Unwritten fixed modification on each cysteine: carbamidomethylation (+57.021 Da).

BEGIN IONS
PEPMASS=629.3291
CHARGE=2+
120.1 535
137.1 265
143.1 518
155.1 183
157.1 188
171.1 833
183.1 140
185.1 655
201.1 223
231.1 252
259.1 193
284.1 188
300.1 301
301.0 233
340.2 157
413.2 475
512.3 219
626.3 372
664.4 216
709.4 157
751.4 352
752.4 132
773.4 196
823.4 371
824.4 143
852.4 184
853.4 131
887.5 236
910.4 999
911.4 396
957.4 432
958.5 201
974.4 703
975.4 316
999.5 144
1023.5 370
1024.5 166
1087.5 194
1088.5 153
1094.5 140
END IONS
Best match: VALSNM[Oxidation]NVIDR[Label:13C(6)15N(4)], probability 0.99
Molecular formula: C45[13C]6H90N12[15N]4O18S
Theoretical neutral mass: 1256.6422 Da
Explained intensity: 49%
Bonds covered: 9 of 10
Neutral mass: 1256.644 Da
Peaks accounted for: 143.1 -> a2, 171.1 -> b2, 185.1 -> y1, 284.1 -> b3, 300.1 -> y2, 413.2 -> y3, 512.3 -> y4, 626.3 -> y5, 773.4 -> y6, 887.5 -> y7, 957.4 -> y8-NH3, 958.5 -> b9, 974.4 -> y8, 975.4 -> y8 13C, 1087.5 -> y9, 1088.5 -> y9 13C

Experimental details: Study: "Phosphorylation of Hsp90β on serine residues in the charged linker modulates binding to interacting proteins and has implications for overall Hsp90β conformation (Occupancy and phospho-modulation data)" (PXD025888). Taxon: Homo sapiens. The instrument in this experiment was Orbitrap Fusion. Fragment m/z values are accurate only to about 0.5.